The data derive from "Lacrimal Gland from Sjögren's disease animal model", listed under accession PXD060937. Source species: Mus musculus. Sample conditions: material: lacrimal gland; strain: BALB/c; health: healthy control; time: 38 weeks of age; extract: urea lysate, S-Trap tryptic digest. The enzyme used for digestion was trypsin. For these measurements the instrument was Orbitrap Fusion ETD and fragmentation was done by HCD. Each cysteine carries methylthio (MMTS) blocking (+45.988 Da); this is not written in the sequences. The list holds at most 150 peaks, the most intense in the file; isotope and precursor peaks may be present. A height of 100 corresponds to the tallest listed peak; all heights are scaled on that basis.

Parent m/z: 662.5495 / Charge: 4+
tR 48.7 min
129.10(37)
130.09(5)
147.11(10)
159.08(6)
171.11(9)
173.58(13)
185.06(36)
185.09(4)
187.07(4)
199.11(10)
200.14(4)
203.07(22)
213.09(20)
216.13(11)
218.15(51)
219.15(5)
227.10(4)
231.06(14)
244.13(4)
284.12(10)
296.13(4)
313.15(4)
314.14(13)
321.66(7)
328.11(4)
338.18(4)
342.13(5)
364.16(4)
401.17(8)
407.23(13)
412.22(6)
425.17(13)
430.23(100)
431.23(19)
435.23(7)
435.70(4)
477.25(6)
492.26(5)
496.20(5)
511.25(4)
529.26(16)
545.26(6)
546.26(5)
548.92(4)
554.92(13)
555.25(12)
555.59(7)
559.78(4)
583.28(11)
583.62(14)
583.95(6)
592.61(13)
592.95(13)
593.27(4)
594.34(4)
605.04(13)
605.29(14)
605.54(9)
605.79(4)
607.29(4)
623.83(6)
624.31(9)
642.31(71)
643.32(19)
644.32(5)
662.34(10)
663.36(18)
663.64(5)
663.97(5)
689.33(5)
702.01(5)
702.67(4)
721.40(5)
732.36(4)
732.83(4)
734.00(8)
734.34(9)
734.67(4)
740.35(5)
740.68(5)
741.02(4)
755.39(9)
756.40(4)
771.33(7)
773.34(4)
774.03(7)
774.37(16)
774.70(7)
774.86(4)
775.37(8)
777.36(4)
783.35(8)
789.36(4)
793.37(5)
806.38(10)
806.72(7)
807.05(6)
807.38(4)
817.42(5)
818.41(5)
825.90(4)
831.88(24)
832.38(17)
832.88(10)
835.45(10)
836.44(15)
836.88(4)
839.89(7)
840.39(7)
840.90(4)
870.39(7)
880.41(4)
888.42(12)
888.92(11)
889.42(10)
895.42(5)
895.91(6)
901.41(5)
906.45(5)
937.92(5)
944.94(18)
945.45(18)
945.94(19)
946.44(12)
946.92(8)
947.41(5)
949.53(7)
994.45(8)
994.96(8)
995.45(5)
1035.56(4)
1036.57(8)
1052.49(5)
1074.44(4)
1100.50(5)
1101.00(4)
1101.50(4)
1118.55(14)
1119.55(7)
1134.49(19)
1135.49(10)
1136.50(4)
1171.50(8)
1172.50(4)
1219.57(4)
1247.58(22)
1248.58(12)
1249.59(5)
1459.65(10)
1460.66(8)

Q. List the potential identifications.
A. DDPTDSKPEDWDKPEHIPDPDAK
Match confidence: 99%

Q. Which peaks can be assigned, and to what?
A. 129.10 (y1-H2O) | 130.09 (y1-NH3) | 147.11 (y1) | 159.08 (int. DA-CO) | 171.11 (int. PT-CO) | 185.09 (int. DP-CO) | 187.07 (int. DA) | 199.11 (int. PT) | 200.14 (y2-H2O) | 203.07 (a2) | 213.09 (int. DP) | 216.13 (int. SK) | 218.15 (y2) | 219.15 (y2 isotope) | 227.10 (int. PE) | 231.06 (b2) | 244.13 (int. DK) | 284.12 (int. PDA) | 296.13 (int. DPT-H2O) | 314.14 (int. DPT) | 321.66 (y6^2+) | 328.11 (b3) | 342.13 (int. PED) | 364.16 (int. PEH) | 401.17 (int. PTDS) | 412.22 (y4-H2O) | 425.17 (int. PDPD) | 430.23 (y4) | 431.23 (y4 isotope) | 477.25 (int. PEHI) | 492.26 (int. KPEH) | 496.20 (int. PDPDA) | 511.25 (y9^2+) | 529.26 (int. PTDSK) | 545.26 (y5) | 559.78 (y10^2+) | 605.04 (y21^4+) | 605.29 (y21^4+ isotope) | 605.54 (y21^4+ 2nd isotope) | 605.79 (y21^4+ 3rd isotope) | 623.83 (y11^2+) | 642.31 (y6) | 643.32 (y6 isotope) | 644.32 (y6 2nd isotope) | 702.01 (y18^3+) | 740.35 (y19^3+) | 740.68 (y19^3+ isotope) | 755.39 (y7) | 771.33 (int. PEDWDK) | 774.03 (y20^3+) | 774.37 (y20^3+ isotope) | 774.70 (y20^3+ 2nd isotope) | 806.38 (y21^3+) | 806.72 (y21^3+ isotope) | 807.05 (y21^3+ 2nd isotope) | 807.38 (y21^3+ 3rd isotope) | 944.94 (y16^2+) | 945.45 (y16^2+ isotope) | 945.94 (y16^2+ 2nd isotope) | 946.44 (y16^2+ 3rd isotope) | 1052.49 (y18^2+) | 1118.55 (y10) | 1119.55 (y10 isotope)